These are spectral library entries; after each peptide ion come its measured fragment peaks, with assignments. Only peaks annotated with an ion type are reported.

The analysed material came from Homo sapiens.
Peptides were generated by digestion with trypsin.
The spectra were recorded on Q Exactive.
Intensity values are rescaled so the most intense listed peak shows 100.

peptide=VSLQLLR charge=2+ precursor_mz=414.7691
(101.072 6%) "immonium Q" / (159.113 29%) "a2" / (173.128 13%) "internal SL-CO" / (175.119 26%) "y1" / (187.108 19%) "b2"
(199.181 4%) "internal LL-CO" / (201.123 6%) "internal SL" / (227.175 4%) "internal LL" / (242.150 10%) "internal LQ" / (271.177 4%) "y2-NH3"
(282.182 7%) "b3-H2O" / (288.203 7%) "y2" / (329.183 5%) "internal SLQ" / (355.234 3%) "internal LQL" / (384.261 5%) "y3-NH3"
(401.287 24%) "y3" / (511.337 8%) "y4-H2O" / (512.320 13%) "y4-NH3" / (529.346 54%) "y4" / (642.431 67%) "y5"
(711.453 9%) "y6-H2O" / (729.463 100%) "y6"
Confidence: 99%

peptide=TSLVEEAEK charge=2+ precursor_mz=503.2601
(102.056 13%) "immonium E" / (129.102 38%) "y1-H2O" / (130.086 15%) "y1-NH3" / (147.113 27%) "y1" / (161.092 75%) "a2"
(171.077 28%) "b2-H2O" / (189.087 59%) "b2" / (258.144 12%) "y2-H2O" / (276.156 18%) "y2" / (284.160 42%) "b3-H2O"
(330.130 16%) "internal EEA" / (347.192 24%) "y3" / (476.236 25%) "y4" / (587.269 24%) "y5-H2O" / (605.277 79%) "y5"
(704.346 100%) "y6" / (817.430 73%) "y7" / (904.463 27%) "y8"
Confidence: 99%

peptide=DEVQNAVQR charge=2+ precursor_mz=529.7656
(101.072 7%) "immonium Q" / (102.055 4%) "immonium E" / (158.092 4%) "y1-NH3" / (175.119 35%) "y1" / (217.082 61%) "a2"
(228.135 14%) "internal VQ" / (243.109 4%) "internal QN" / (245.077 100%) "b2" / (286.151 10%) "y2-NH3" / (303.178 19%) "y2"
(314.145 3%) "internal QNA" / (344.146 10%) "b3" / (402.246 20%) "y3" / (413.215 4%) "internal VQNA" / (473.284 25%) "y4"
(570.300 8%) "y5-NH3" / (587.327 81%) "y5" / (657.285 3%) "b6" / (698.359 27%) "y6-NH3" / (715.386 94%) "y6"
(797.429 4%) "y7-NH3" / (814.454 41%) "y7"
Confidence: 99%

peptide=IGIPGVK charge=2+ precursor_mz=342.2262
(129.103 5%) "y1-H2O" / (130.087 5%) "y1-NH3" / (143.118 4%) "a2" / (147.113 10%) "y1" / (155.082 15%) "internal PG"
(171.113 8%) "b2" / (246.181 5%) "y2" / (254.150 17%) "internal PGV" / (268.165 2%) "internal GIP" / (303.202 7%) "y3"
(382.245 3%) "y4-H2O" / (400.255 100%) "y4" / (513.340 7%) "y5" / (570.361 50%) "y6"
Confidence: 99%

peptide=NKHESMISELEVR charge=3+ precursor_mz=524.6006
(102.055 20%) "immonium E" / (104.053 8%) "immonium M" / (110.072 23%) "immonium H" / (175.119 44%) "y1" / (189.087 13%) "internal ES-CO"
(215.139 30%) "internal EL-CO" / (217.082 14%) "internal ES" / (226.119 23%) "b2-NH3" / (243.134 11%) "internal EL" / (257.161 12%) "y2-NH3"
(274.187 27%) "y2" / (298.644 10%) "b5 2+" / (364.163 12%) "b6 2+" / (403.229 22%) "y3" / (509.240 9%) "b4"
(516.314 47%) "y4" / (596.278 8%) "b5" / (627.346 8%) "y5-H2O" / (645.359 24%) "y5" / (710.295 8%) "b6-NH3"
(727.318 22%) "b6" / (732.389 100%) "y6" / (845.471 25%) "y7"
Confidence: 99%